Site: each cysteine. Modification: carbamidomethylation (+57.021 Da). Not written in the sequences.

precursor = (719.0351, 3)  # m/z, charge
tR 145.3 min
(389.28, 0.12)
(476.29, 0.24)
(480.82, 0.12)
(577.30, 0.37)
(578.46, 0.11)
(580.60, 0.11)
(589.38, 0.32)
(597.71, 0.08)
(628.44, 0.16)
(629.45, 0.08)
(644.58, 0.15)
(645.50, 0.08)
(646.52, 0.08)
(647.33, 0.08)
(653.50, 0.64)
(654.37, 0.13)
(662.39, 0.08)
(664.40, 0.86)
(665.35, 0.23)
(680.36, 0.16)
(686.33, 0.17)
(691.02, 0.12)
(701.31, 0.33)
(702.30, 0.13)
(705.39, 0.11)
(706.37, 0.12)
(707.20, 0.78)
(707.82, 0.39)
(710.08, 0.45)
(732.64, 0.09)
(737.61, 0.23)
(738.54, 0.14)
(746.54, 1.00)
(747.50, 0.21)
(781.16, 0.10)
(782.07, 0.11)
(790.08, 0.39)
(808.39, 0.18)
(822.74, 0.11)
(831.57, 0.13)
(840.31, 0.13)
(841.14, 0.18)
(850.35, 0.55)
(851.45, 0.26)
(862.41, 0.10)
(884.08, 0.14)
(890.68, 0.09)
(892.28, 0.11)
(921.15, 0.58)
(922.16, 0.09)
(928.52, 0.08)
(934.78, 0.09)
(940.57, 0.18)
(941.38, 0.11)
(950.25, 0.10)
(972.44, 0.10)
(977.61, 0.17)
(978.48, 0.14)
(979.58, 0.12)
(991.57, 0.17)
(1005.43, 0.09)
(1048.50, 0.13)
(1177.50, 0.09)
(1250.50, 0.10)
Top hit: SNLPLHSLWEQWSTSLTR
Assignment confidence: 99%
Error: -1.1 ppm
Intensity explained: 51%
Bond coverage: 12 of 17
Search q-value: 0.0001
Explained peaks:
- y3, 389.28
- y4, 476.29
- y5, 577.30
- y5 isotope, 578.46
- b10 2+, 589.38
- b11 2+, 653.50
- b6, 662.39
- y6, 664.40
- y6 isotope, 665.35
- b12 2+, 746.54
- b13 2+, 790.08
- b14-H2O 2+, 831.57
- b14 2+, 840.31
- y7, 850.35
- y7 isotope, 851.45
- b8, 862.41
- b15 2+, 884.08
- y15 2+, 921.15
- b16 2+, 940.57
- y16 2+, 977.61
- b9, 1048.50
- b10, 1177.50

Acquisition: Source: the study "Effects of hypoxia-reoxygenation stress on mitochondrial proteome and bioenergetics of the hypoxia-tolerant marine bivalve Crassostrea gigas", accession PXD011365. Sampled organism(s): Magallana gigas. Conditions of this sample: material: gill mitochondria; extract: phosphoprotein-enriched mitochondrial proteins. Digestion: trypsin. Peptides were fragmented with CID. MS2 resolution: low (0.5 m/z tolerance).